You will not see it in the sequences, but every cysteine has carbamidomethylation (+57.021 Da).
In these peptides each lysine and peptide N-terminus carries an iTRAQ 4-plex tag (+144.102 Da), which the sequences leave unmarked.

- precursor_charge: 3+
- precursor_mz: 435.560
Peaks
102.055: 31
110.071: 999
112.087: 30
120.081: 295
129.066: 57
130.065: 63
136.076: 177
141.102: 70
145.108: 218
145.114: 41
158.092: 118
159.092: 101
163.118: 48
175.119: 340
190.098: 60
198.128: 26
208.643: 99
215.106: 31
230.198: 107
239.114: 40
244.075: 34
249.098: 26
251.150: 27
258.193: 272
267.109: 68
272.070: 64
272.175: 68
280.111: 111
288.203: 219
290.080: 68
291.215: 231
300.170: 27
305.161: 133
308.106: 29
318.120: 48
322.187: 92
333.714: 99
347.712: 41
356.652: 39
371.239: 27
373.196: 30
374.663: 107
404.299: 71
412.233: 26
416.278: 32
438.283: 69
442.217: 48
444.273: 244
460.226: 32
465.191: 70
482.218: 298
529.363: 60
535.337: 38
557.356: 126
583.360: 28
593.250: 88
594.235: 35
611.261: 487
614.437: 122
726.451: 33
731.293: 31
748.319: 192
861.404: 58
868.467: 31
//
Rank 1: LWIHECFR - 0.99
Formula: C58[13C]3H89N16[15N]O13S
Theoretical neutral mass: 1303.6617 Da
Measured neutral mass: 1303.658 Da
What each peak is:
y(1)+	175.119
y(2)+	322.187
y(3)+	482.218
y(4)+	611.261
y(5)+	748.319
y(5)++	374.663
y(6)+	861.404
b(1)+	258.193
b(2)+	444.273
b(3)+	557.356
b(4)++	347.712
b(5)++	412.233
y(1)-NH3+	158.092
y(2)-NH3+	305.161
y(3)-NH3+	465.191
y(4)-H2O+	593.250
y(4)-NH3+	594.235
y(5)-NH3+	731.293
a(1)+	230.198
a(2)+	416.278
a(3)+	529.363
internal HE-CO	239.114
internal HE-H2O	249.098
internal IH	251.150
internal HE	267.109
internal EC-H2O	272.070
internal WI-CO	272.175
internal CF-CO	280.111
internal EC	290.080
internal WI	300.170
internal CF	308.106
E immonium	102.055
H immonium	110.071
R-NH3 immonium	112.087
F immonium	120.081
W immonium	159.092
tag ion	145.108

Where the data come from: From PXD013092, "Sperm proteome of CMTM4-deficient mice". Sample origin: Mus musculus. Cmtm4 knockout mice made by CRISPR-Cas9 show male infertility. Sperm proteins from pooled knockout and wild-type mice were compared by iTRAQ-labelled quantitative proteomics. Proteins were subjected to digestion with trypsin. Source instrument: Q Exactive.